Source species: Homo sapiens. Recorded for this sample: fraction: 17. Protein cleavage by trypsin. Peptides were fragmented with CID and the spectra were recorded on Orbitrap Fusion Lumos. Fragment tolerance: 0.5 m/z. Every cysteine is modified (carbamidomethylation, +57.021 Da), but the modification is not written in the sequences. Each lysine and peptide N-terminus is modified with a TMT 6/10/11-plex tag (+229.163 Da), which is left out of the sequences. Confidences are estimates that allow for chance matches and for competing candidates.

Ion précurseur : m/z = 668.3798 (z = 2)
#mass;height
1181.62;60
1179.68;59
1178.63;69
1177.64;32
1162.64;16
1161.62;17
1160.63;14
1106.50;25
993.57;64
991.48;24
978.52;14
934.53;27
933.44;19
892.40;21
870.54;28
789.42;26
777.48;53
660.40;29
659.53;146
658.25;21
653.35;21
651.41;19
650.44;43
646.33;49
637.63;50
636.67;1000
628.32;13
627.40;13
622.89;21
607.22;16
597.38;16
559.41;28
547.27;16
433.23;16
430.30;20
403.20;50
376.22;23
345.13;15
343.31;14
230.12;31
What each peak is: 376.22 (y1 +K) | 777.48 (y5) | 993.57 (y7 +SE) | 343.31 (b1 +L) | 430.30 (b2 +S) | 559.41 (b3 +E) | 789.42 (b5 +TE) | 659.53 (precursor-H2O^2+)
Plausible peptides:
* LSETENGK (very high)
Molecular formula: C51[13C]8H100N12[15N]2O20
Theoretical neutral mass: 1334.7447 Da
Share of listed intensity explained: 17%
Backbone bonds with an ion: 5 of 7
Neutral mass: 1334.745 Da
Stretches of unproven order: T4-E5, N6-G7